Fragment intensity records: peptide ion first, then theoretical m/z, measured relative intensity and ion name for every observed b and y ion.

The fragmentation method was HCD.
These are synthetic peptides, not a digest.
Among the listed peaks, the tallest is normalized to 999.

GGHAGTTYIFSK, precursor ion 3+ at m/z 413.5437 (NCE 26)
'115.05': 5 [b2]
'147.11': 191 [y1]
'191.11': 18 [y3 2+]
'234.14': 531 [y2]
'241.11': 10 [b6 2+]
'247.65': 93 [y4 2+]
'252.11': 93 [b3]
'291.64': 13 [b7 2+]
'323.15': 114 [b4]
'329.18': 60 [y5 2+]
'373.17': 10 [b8 2+]
'379.71': 9 [y6 2+]
'380.17': 101 [b5]
'381.21': 999 [y3]
'481.22': 136 [b6]
'494.30': 732 [y4]
'582.26': 247 [b7]
'657.36': 305 [y5]
'745.33': 166 [b8]
'758.41': 30 [y6]
'858.41': 12 [b9]

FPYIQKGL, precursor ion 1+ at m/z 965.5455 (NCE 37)
'245.13': 999 [b2]
'317.22': 298 [y3]
'408.19': 667 [b3]
'445.28': 65 [y4]
'521.28': 182 [b4]
'649.33': 73 [b5]

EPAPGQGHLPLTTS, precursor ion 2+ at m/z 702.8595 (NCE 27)
'106.05': 21 [y1]
'207.10': 999 [y2]
'227.10': 145 [b2]
'298.14': 176 [b3]
'308.15': 326 [y3]
'444.22': 45 [b9 2+]
'518.28': 921 [y5]
'549.29': 103 [b11 2+]
'554.29': 681 [y11 2+]
'580.27': 25 [b6]
'589.81': 122 [y12 2+]
'599.81': 109 [b12 2+]
'631.37': 140 [y6]
'638.34': 121 [y13 2+]
'650.34': 63 [b13 2+]
'768.43': 30 [y7]
'774.35': 95 [b8]
'825.45': 191 [y8]
'887.44': 558 [b9]
'953.51': 42 [y9]
'1010.53': 112 [y10]
'1097.57': 134 [b11]
'1107.58': 941 [y11]
'1178.62': 158 [y12]
'1198.62': 74 [b12]

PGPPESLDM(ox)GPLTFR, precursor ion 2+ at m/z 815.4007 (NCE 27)
'155.08': 85 [b2]
'175.12': 23 [y1]
'252.13': 31 [b3]
'322.19': 21 [y2]
'349.19': 14 [b4]
'423.24': 20 [y3]
'478.23': 36 [b5]
'565.26': 10 [b6]
'633.37': 18 [y5]
'678.35': 17 [b7]
'689.84': 50 [y12 2+]
'690.39': 34 [y6]
'738.36': 999 [y13 2+]
'766.87': 151 [y14 2+]
'793.37': 53 [b8]
'837.43': 73 [y7]
'940.41': 6 [b9]
'952.46': 46 [y8]
'1065.54': 30 [y9]
'1152.57': 49 [y10]
'1207.57': 10 [b12]
'1281.61': 24 [y11]
'1378.67': 132 [y12]
'1455.68': 3 [b14]
'1475.72': 4 [y13]
'1532.74': 14 [y14]

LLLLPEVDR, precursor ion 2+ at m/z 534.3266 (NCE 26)
'175.12': 69 [y1]
'227.18': 573 [b2]
'290.15': 12 [y2]
'308.16': 149 [y5 2+]
'340.26': 532 [b3]
'364.70': 37 [y6 2+]
'453.34': 93 [b4]
'615.31': 999 [y5]
'728.39': 239 [y6]
'841.48': 498 [y7]
'954.56': 34 [y8]

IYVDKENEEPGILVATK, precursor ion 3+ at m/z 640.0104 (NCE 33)
'147.11': 137 [y1]
'248.16': 243 [y2]
'277.15': 494 [b2]
'319.20': 334 [y3]
'376.22': 27 [b3]
'399.76': 595 [y8 2+]
'418.27': 229 [y4]
'491.25': 36 [b4]
'496.24': 23 [b8 2+]
'531.35': 280 [y5]
'619.34': 20 [b5]
'644.43': 71 [y6]
'701.46': 262 [y7]
'714.39': 136 [y13 2+]
'748.39': 53 [b6]
'771.90': 136 [y14 2+]
'798.51': 999 [y8]
'821.44': 308 [y15 2+]
'862.43': 27 [b7]
'902.97': 109 [y16 2+]
'927.55': 84 [y9]
'991.47': 99 [b8]
'1056.59': 49 [y10]
'1120.52': 70 [b9]
'1170.64': 96 [y11]
'1274.59': 31 [b11]
'1299.68': 72 [y12]

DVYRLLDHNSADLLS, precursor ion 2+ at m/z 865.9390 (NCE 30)
'110.07': 5 [H immonium]
'215.10': 3 [b2]
'219.13': 10 [y2]
'332.22': 2 [y3]
'378.17': 1 [b3]
'447.24': 1 [y4]
'506.76': 26 [b8 2+]
'534.27': 11 [b4]
'563.79': 74 [b9 2+]
'605.31': 2 [y6]
'607.30': 83 [b10 2+]
'642.82': 66 [b11 2+]
'647.35': 10 [b5]
'677.36': 2 [y12 2+]
'700.33': 999 [b12 2+]
'719.36': 2 [y7]
'756.88': 302 [b13 2+]
'758.89': 3 [y13 2+]
'760.44': 41 [b6]
'808.43': 4 [y14 2+]
'813.42': 92 [b14 2+]
'856.42': 10 [y8]
'875.46': 61 [b7]
'971.44': 5 [y9]
'1012.52': 29 [b8]
'1084.53': 1 [y10]
'1126.56': 10 [b9]
'1197.61': 1 [y11]
'1213.60': 3 [b10]
'1284.63': 4 [b11]
'1399.66': 12 [b12]
'1512.74': 3 [b13]
'1516.78': 1 [y13]